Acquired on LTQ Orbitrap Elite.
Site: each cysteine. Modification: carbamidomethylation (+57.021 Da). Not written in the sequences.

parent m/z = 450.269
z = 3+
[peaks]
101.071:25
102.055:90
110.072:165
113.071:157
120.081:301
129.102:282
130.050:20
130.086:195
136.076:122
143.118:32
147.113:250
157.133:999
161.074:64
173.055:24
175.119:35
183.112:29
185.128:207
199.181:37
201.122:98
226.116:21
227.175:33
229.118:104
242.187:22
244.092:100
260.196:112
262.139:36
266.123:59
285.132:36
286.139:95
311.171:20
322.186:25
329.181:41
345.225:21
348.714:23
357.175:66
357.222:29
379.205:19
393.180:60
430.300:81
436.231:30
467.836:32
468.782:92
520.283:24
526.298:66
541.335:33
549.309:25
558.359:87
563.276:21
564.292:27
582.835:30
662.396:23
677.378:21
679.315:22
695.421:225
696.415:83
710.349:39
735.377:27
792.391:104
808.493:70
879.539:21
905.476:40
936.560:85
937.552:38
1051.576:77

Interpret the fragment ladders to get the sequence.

The precursor ion (m/z 450.269, charge 3+) has a neutral mass of 1347.785 Da.

Starting from water plus a proton (19.018), the y series reads from the C-terminus:
y1 147.113: +128.095 = K
y2 260.196: +113.083 = L/I
y4 430.300: +170.104 = a gap that could be A + V, or G + L/I
y5 558.359: +128.059 = Q
y6 695.421: +137.062 = H
y7 808.493: +113.072 = L/I
y8 879.539: +71.046 = A
y9 936.560: +57.021 = G
y10 1051.576: +115.016 = possibly D
The gap from the last y ion to the whole peptide (MH+) is 297.22, which corresponds to an unresolved gap

Partial sequence: (297.22 Da)(115.016 Da)GALHQ(170.104 Da)LK. L = Leu or Ile.

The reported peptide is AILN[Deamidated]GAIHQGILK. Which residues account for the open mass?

297.22: AIL, 297.205 by calculation
115.016: N[Deamidated], 115.027 by calculation
170.104: GI, 170.106 by calculation
The peptide's calculated mass is 1347.787 Da.

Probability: 0.99
Marked peaks:
101.07	imm(Q)
110.07	imm(H)
129.10	y1-H2O
130.09	y1-NH3
147.11	y1
157.13	a2
173.06	internal N[Deamidated]G
185.13	b2
199.18	internal IL-CO
201.12	internal LN[Deamidated]-CO
227.18	internal IL
229.12	internal LN[Deamidated]
242.19	y2-H2O
244.09	internal N[Deamidated]GA
260.20	y2
266.12	internal HQ
286.14	internal LN[Deamidated]G
322.19	internal AIH
357.18	internal LN[Deamidated]GA
379.21	internal IHQ
430.30	y4
436.23	internal IHQG
468.78	y9^2
526.30	y10^2
541.34	y5-NH3
558.36	y5
582.84	y11^2
695.42	y6
696.42	y6+i
808.49	y7
879.54	y8
936.56	y9
937.55	y9+i
1051.58	y10